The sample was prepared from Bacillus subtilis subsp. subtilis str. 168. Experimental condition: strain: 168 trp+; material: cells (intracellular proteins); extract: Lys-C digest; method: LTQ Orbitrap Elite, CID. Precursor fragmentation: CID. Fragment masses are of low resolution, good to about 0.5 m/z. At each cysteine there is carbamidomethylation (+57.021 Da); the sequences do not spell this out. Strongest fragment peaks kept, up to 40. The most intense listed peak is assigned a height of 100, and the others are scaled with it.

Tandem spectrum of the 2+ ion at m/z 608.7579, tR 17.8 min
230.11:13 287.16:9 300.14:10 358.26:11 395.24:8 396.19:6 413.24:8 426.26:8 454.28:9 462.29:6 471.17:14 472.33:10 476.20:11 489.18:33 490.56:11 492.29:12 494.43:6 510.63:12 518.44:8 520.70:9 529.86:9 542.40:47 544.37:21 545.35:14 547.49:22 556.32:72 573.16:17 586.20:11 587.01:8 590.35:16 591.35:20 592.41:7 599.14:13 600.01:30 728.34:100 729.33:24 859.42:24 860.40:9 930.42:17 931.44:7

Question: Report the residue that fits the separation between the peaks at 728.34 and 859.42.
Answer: A difference of 131.08 is observed; it matches methionine (M), residue mass 131.04.

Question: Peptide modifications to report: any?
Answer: No, there is none to report.

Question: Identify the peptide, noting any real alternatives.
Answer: TGQAMPDHCLS, 99%

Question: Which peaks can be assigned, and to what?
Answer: 728.34 [y6], 556.32 [b10(2+)], 489.18 [b5], 600.01 [prec-H2O(2+)], 729.33 [y6 isotope], 859.42 [y7], 930.42 [y8], 471.17 [b5-H2O], 586.20 [b6], 358.26 [b4], 529.86 [y9(2+)], 287.16 [b3], 860.40 [y7 isotope], 931.44 [y8 isotope]

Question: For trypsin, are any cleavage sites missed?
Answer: Count: 0.